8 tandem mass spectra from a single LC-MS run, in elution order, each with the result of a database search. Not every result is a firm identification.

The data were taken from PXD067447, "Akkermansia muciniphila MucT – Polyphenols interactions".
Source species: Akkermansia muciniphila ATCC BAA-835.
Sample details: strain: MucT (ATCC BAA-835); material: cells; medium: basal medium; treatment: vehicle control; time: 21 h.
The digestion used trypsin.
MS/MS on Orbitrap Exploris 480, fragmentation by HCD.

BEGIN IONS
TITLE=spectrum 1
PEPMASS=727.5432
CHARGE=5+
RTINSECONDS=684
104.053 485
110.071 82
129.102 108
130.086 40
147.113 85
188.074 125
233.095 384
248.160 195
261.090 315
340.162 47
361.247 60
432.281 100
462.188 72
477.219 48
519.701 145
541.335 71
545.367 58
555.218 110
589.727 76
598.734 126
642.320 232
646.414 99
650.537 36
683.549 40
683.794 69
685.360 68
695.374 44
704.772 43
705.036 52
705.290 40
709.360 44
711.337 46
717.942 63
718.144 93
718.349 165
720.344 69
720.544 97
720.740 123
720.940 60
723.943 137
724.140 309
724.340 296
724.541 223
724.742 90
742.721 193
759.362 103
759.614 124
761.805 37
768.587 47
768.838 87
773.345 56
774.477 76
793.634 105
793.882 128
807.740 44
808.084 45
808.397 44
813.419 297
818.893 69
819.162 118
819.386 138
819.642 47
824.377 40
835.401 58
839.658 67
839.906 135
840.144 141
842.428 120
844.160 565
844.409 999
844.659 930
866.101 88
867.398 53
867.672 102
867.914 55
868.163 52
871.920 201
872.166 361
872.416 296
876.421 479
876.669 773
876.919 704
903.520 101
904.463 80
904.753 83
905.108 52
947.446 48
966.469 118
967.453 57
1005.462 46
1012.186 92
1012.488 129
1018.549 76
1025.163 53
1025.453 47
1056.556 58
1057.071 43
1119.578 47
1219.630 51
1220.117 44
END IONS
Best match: METTHHGEDASPDNPPRQQKSGNTDEQTIALTK
Match probability: 99%
Mass error: +1.0 ppm | Explained intensity: 35% | Source protein: Bifunctional chorismate mutase/prephenate dehydratase (Amuc_0009, B2UL67)
Fragment ions:
ion	m/z
immonium M	104.053
immonium H	110.071
y1-18	129.102
y1-17	130.086
y1	147.113
a2	233.095
y2	248.160
b2	261.090
internal-TTH	340.162
y3	361.247
y4	432.281
b8^2+	462.188
internal-TTHH	477.219
b9^2+	519.701
y5	545.367
b10^2+	555.218
b11-18^2+	589.727
b11^2+	598.734
y6	646.414
b13^2+	704.772
precursor-18^5+	723.943
precursor-17^5+	724.140
precursor-17^5+ iso1	724.340
precursor-17^5+ iso2	724.541
precursor-17^5+ iso3	724.742
y20^3+	742.721
b14^2+	761.805
y7	774.477
y22^3+	813.419
y23^3+	842.428
y24^3+	866.101
y8	903.520
y25^3+	904.463
y26^3+	947.446
y27^3+	966.469
y9	1018.549
y19^2+	1056.556
y10	1119.578
y22^2+	1219.630

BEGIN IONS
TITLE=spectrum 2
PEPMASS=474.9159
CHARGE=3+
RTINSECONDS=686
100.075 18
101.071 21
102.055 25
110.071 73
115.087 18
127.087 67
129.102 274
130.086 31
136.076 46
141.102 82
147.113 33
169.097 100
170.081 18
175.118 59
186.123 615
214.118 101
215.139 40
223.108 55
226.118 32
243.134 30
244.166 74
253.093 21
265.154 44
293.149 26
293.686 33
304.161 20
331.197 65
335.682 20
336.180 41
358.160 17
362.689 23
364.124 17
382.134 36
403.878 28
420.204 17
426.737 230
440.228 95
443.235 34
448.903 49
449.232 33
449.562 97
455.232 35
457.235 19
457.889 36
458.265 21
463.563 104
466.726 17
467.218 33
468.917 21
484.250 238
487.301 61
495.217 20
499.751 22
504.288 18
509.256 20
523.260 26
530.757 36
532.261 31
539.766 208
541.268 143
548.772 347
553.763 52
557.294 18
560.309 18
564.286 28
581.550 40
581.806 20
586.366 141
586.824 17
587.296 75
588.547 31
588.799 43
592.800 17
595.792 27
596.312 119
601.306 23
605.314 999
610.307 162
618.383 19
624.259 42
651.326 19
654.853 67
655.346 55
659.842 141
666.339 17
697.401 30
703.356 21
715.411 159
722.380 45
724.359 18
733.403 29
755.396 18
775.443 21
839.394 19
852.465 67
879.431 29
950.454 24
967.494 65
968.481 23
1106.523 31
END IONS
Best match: NVLEDHEVRPSK
Match probability: 99%
Mass error: -0.3 ppm | Explained intensity: 60% | Source protein: Ribosomal RNA small subunit methyltransferase A (rsmA, B2UR67)
Fragment ions:
ion	m/z
immonium E	102.055
immonium H	110.071
y1-18	129.102
y1-17	130.086
y1	147.113
a2	186.123
b2	214.118
internal-LE-28	215.139
internal-LE	243.134
internal-DH	253.093
y5^2+	293.686
y3	331.197
internal-LED	358.160
internal-EDH-18	364.124
internal-EDH	382.134
y10^3+	403.878
y7^2+	426.737
precursor-18^3+	468.917
y8^2+	484.250
y4	487.301
internal-LEDH	495.217
y9-18^2+	539.766
y9^2+	548.772
y5	586.366
y10-18^2+	596.312
y10^2+	605.314
y11^2+	654.853
y6-18	697.401
y6	715.411
y7	852.465
y8	967.494

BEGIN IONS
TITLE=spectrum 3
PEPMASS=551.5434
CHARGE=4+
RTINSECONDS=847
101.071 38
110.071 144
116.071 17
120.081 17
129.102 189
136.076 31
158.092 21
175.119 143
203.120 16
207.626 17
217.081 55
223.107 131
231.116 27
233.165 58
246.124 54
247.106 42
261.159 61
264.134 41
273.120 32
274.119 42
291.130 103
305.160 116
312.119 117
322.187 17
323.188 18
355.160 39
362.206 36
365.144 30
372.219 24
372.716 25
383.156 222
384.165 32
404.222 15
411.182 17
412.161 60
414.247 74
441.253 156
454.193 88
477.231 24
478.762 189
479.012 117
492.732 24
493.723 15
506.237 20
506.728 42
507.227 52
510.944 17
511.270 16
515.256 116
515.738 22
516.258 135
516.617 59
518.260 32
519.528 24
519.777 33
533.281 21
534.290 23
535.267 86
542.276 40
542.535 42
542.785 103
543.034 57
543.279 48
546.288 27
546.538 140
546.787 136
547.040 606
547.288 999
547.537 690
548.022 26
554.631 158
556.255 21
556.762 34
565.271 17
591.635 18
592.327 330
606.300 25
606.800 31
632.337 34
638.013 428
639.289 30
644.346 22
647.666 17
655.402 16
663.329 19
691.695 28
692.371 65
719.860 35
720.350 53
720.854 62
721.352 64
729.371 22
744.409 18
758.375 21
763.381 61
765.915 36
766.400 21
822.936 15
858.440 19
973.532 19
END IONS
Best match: QYHLNPEQRRPEQLPAAR
Match probability: 90%
Mass error: +1.8 ppm | Explained intensity: 56% | Source protein: FAD dependent oxidoreductase (Amuc_0116, B2ULR7)
Fragment ions:
ion	m/z
a1	101.071
immonium H	110.071
immonium Y	136.076
y1-17	158.092
y1	175.119
y4^2+	207.626
a2	264.134
b2-18	274.119
internal-PEQ	355.160
b3-18	411.182
b3-17	412.161
y4	414.247
y16^4+	478.762
y16^4+ iso1	479.012
y13^3+	516.617
y17^4+	519.528
y17^4+ iso1	519.777
b4	542.276
precursor-18^4+	547.040
precursor-17^4+	547.288
precursor-17^4+ iso1	547.537
y14^3+	554.631
y15^3+	592.327
y16^3+	638.013
b5-17	639.289
y17^3+	692.371
y13-17^2+	765.915
y14-17^2+	822.936

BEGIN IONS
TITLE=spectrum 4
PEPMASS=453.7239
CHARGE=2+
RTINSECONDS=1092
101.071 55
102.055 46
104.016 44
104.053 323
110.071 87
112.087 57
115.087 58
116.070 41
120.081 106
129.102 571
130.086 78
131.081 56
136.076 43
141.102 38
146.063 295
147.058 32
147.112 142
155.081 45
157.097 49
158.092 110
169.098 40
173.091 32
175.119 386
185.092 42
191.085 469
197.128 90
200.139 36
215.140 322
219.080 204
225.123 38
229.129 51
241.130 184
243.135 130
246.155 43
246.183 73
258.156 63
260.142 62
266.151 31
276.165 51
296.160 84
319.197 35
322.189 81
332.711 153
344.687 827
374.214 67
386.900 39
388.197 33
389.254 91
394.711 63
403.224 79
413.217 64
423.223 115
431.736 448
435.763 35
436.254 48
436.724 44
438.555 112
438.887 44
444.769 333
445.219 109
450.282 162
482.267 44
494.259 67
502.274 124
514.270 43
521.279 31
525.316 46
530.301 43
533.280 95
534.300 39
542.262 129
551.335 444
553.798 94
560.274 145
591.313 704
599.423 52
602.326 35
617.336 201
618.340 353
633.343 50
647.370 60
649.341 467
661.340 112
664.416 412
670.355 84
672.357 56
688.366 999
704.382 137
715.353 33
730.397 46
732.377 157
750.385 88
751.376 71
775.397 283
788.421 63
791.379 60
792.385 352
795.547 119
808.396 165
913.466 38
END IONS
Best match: MSPPAFEK
Match probability: 99%
Mass error: +1.7 ppm | Explained intensity: 37% | Source protein: Tetratricopeptide TPR_2 repeat protein (Amuc_0544, B2UP12)
Fragment ions:
ion	m/z
immonium E	102.055
immonium M	104.053
immonium F	120.081
y1-18	129.102
y1-17	130.086
y1	147.112
a2	191.085
b2	219.080
internal-PPA	266.151
y5^2+	296.160
y6^2+	344.687
internal-PPAF	413.217
y3	423.223
y4	494.259
internal-PPAFE	542.262
y5	591.313
y6-18	670.355
y6	688.366
y7	775.397

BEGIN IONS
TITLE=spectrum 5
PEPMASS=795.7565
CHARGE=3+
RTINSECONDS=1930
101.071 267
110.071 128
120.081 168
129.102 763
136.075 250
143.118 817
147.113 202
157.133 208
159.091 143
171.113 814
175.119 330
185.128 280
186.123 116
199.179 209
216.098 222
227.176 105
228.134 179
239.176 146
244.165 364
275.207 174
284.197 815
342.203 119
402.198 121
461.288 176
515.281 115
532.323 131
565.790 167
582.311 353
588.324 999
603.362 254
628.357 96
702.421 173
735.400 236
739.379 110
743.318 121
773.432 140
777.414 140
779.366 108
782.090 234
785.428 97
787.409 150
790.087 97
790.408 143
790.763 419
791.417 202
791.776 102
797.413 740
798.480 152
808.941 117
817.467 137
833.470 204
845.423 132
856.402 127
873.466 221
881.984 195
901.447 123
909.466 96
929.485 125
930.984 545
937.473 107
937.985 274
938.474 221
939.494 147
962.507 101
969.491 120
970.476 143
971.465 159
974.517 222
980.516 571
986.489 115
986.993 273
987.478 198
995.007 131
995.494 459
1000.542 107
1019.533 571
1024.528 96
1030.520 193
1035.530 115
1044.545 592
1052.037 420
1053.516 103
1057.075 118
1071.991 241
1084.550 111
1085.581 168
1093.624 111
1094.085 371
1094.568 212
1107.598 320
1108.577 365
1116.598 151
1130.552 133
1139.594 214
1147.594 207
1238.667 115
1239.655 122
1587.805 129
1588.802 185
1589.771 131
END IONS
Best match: AVLLDGKTPEDVQGEMVAAWKK
Match probability: 99%
Mass error: +2.8 ppm | Explained intensity: 29% | Source protein: SLA1 homology domain-containing protein (Amuc_0137, B2ULT7)
Fragment ions:
ion	m/z
immonium Q	101.071
y1-18	129.102
a2	143.118
y1	147.113
immonium W	159.091
b2	171.113
y2	275.207
b3	284.197
internal-LLD	342.203
internal-DGKT	402.198
y3	461.288
y4	532.323
y10-17^2+	565.790
y5	603.362
y6	702.421
precursor-17^3+	790.087
b8	798.480
y7	833.470
y17^2+	937.473
y8	962.507
y9	1019.533
b11	1139.594
y10	1147.594
b12	1238.667

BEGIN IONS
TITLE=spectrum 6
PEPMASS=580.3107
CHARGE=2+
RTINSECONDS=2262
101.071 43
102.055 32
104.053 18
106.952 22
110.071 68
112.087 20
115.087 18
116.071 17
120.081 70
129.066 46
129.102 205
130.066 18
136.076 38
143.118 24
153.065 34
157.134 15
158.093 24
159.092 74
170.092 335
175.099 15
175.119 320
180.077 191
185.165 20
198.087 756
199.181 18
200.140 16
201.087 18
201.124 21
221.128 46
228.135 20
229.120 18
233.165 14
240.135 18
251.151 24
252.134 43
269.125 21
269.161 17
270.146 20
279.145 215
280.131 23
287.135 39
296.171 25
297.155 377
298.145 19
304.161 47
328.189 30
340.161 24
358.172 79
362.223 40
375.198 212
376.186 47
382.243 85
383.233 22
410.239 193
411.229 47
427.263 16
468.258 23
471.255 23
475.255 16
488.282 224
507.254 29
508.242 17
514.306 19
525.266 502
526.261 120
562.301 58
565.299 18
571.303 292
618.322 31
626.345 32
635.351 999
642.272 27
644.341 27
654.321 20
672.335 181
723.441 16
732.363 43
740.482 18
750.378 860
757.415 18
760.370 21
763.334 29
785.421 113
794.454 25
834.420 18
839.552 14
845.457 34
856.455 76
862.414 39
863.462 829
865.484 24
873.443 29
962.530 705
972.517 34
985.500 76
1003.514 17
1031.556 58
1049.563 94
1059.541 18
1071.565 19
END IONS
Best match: GVFALGVGHM(ox)R
Match probability: 35%
Fragment ions:
ion	m/z
immonium M	104.053
immonium H	110.071
immonium R-17	112.087
immonium F	120.081
a2	129.102
y1-17	158.093
y1	175.119
b3	304.161
b4	375.198
b5	488.282
precursor-18^2+	571.303
y6	672.335
y7	785.421
y8	856.455
b10	985.500
y9	1003.514

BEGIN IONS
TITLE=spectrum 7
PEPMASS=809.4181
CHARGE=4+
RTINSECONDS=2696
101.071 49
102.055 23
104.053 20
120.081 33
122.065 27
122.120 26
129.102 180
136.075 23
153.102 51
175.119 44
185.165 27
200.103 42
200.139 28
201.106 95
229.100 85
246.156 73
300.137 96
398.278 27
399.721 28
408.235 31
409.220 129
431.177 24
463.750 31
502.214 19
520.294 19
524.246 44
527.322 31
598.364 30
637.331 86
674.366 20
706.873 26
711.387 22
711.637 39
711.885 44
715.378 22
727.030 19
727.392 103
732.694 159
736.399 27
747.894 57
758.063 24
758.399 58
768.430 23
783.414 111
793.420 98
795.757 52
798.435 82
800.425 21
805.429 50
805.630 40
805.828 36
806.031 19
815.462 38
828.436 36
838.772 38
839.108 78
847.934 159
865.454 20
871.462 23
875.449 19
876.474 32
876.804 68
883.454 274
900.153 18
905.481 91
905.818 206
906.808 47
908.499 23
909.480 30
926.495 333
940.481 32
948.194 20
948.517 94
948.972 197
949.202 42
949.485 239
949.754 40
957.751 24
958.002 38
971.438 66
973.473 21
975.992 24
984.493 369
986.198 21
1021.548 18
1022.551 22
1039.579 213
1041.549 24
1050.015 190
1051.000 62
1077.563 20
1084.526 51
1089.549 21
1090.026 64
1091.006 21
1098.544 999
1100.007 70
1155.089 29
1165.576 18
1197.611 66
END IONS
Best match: AKVVEAEAQIPMAMAEAFRNGNLGVLDYAR
Match probability: 99%
Mass error: +3.3 ppm | Explained intensity: 63% | Source protein: Flotillin-like protein FloA (floA, B2UQ16)
Fragment ions:
ion	m/z
immonium Q	101.071
immonium E	102.055
immonium M	104.053
immonium F	120.081
immonium Y	136.075
y1	175.119
internal-AQ	200.103
b2	200.139
internal-PM-28	201.106
internal-PM	229.100
y2	246.156
internal-PMA	300.137
b4	398.278
b8^2+	399.721
y3	409.220
internal-PMAM	431.177
b9^2+	463.750
internal-PMAMA	502.214
b10^2+	520.294
y4	524.246
b5	527.322
y5	637.331
y12^2+	674.366
b7	727.392
y20^3+	732.694
y6	736.399
y13^2+	747.894
y14^2+	783.414
y7	793.420
b8	798.435
y15^2+	847.934
y16^2+	883.454
b9	926.495
y17^2+	948.972
y18^2+	984.493
b10-17	1022.551
b10	1039.579
y19^2+	1050.015
y10	1077.563
y20-17^2+	1090.026
y20^2+	1098.544
y21^2+	1155.089

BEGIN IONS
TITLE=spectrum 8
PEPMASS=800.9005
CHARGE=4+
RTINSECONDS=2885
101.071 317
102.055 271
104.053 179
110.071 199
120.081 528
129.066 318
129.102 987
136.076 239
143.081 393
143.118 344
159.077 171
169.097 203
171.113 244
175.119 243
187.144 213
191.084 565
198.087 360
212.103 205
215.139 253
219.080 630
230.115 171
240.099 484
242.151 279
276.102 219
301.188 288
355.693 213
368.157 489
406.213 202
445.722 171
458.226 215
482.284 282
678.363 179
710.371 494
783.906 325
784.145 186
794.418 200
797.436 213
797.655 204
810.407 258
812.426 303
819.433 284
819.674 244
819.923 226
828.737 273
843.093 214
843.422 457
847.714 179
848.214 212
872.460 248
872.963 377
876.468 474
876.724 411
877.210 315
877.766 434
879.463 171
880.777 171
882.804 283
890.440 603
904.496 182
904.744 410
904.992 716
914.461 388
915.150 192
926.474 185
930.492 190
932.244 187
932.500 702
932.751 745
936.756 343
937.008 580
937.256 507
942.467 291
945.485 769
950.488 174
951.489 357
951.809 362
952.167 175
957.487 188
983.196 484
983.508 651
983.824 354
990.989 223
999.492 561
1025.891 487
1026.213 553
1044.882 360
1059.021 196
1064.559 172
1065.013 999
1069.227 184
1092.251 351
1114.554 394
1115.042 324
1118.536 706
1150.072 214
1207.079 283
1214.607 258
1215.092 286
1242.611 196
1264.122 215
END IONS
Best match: SMIQTIVTSLFHGHSVKTDPMPDFNLER
Match probability: 90%
Mass error: -2.0 ppm | Explained intensity: 19% | Source protein: Lipocalin family protein (Amuc_1177, B2URB7)
Fragment ions:
ion	m/z
immonium Q	101.071
immonium E	102.055
immonium M	104.053
immonium H	110.071
immonium F	120.081
y1	175.119
a2	191.084
b2	219.080
y7^2+	445.722
y5	678.363
y22^3+	843.093
y22^3+ iso1	843.422
y23^3+	880.777
y7	890.440
y24^3+	914.461
y9	1118.536
y21^2+	1214.607
y22^2+	1264.122